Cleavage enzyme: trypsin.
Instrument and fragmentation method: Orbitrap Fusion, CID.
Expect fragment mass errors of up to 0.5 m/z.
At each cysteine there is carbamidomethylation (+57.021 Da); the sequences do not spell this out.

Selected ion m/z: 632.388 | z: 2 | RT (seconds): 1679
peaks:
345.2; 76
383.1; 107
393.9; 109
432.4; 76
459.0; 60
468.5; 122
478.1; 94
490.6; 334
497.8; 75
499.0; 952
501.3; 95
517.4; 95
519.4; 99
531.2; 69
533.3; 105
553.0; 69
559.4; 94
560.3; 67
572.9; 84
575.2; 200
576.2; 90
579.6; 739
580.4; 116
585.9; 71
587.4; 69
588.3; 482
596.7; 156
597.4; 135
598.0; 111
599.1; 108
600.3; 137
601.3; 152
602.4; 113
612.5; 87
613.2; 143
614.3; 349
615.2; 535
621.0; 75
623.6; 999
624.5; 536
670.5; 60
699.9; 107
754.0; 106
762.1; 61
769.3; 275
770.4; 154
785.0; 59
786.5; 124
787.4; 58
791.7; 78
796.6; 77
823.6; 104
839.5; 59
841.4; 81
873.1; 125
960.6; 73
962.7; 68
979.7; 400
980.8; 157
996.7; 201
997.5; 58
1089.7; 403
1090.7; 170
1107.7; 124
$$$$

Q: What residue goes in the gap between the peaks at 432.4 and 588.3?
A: Delta = 155.9; match: arginine (R) (residue mass 156.1).

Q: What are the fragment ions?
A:
345.2: y5++
393.9: y6++
432.4: y3
499.0: y8++
588.3: y4
623.6: precursor-H2O++
786.5: y6
787.4: y6 isotope
960.6: b9
996.7: y8
997.5: y8 isotope
1089.7: b10
1090.7: b10 isotope

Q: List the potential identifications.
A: GPIPLPTRKER
Est. probability: 0.98
Alternative assignments: none found